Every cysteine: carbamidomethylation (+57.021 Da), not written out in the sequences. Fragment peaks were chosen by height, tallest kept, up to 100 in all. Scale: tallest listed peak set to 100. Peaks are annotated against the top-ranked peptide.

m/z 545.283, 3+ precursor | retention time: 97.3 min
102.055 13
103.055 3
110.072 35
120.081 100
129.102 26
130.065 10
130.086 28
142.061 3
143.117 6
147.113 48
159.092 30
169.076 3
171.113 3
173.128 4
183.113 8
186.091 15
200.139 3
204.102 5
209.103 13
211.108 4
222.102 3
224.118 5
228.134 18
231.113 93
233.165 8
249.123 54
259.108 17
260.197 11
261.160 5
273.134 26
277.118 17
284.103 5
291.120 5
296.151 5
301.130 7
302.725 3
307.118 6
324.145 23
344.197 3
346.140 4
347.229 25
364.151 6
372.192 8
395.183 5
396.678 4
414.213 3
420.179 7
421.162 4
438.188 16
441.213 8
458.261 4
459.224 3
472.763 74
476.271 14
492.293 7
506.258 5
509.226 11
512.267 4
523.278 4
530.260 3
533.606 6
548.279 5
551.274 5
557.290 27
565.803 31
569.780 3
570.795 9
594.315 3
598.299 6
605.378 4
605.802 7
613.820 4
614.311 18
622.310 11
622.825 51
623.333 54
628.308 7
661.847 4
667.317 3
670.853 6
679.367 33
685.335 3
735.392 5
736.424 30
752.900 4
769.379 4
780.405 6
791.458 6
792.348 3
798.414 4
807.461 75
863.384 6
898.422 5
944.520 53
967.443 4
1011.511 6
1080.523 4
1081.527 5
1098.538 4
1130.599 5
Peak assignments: 120.08 immonium F; 807.46 y_7+; 472.76 y_8++; 249.12 a_2+; 944.52 y_8+; 622.83 y_10++; 147.11 y_1+; 110.07 immonium H; 679.37 y_11++; 565.80 y_9++; 736.42 y_6+; 159.09 immonium W; 130.09 y_1-NH3+; 557.29 y_9-NH3++; 273.13 internal NW-CO; 129.10 y_1-H2O+; 347.23 y_3+; 324.15 internal WH; 614.31 y_10-NH3++; 228.13 internal LN; 277.12 b_2+; 259.11 b_2-H2O+; 438.19 internal NWH; 476.27 y_4+; 102.06 a_1+; 209.10 internal HA; 509.23 internal NWHA; 260.20 y_2+; 233.17 internal FL-CO; 372.19 b_3-H2O+; 301.13 internal NW; 670.85 y_11-NH3++; 364.15 internal FES; 1011.51 b_8+; 1130.60 y_9+; 261.16 internal FL; 506.26 b_8++; 395.18 internal WHA; 296.15 internal WH-CO; 551.27 internal LNWH; 898.42 b_7+; 346.14 internal FES-H2O; 458.26 y_4-H2O+; 752.90 y_12++; 613.82 y_10-H2O++; 200.14 internal LN-CO; 414.21 internal LNW
Putative peptide: EFLNWHALFESIK
Match confidence: confident, 99%
PTMs: none
Molecular formula: C79H112N18O20
Explained intensity: 71%
Cleavages seen: 12 of 12
Order taken from the database: none

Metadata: Derived from Homo sapiens. The sample: material: saliva; clinical group: healthy; fraction: 3. Fragmentation type: HCD.